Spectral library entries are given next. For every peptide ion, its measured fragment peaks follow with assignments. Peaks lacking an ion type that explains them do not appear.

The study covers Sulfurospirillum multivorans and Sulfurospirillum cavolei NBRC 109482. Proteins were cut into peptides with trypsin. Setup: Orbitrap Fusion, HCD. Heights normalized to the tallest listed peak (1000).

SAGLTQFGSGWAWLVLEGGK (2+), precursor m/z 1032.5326
[129.102,102] "y1-H2O", [143.118,116] "int GL-CO", [147.113,78] "y1", [159.076,119] "b2", [171.113,81] "int GL", [204.134,118] "y2",
[212.103,73] "int TQ-H2O", [215.139,76] "int LT", [216.098,624] "b3", [230.114,312] "int TQ", [254.150,111] "int GLT-H2O", [261.156,632] "y3",
[272.160,129] "int GLT", [301.187,373] "a4", [329.182,266] "b4", [372.188,138] "y4-H2O", [377.182,134] "int TQF", [390.198,485] "y4",
[412.219,288] "b5-H2O", [430.230,228] "b5", [503.283,1000] "y5", [540.278,197] "b6-H2O", [558.289,137] "b6", [602.352,607] "y6",
[687.347,141] "b7-H2O", [705.358,135] "b7", [715.436,459] "y7", [901.515,489] "y8", [972.553,434] "y9", [1158.632,150] "y10",
[1215.654,342] "y11", [1302.685,229] "y12", [1359.707,707] "y13", [1506.776,422] "y14", [1634.834,111] "y15", [1735.882,85] "y16"
Posterior probability: 0.99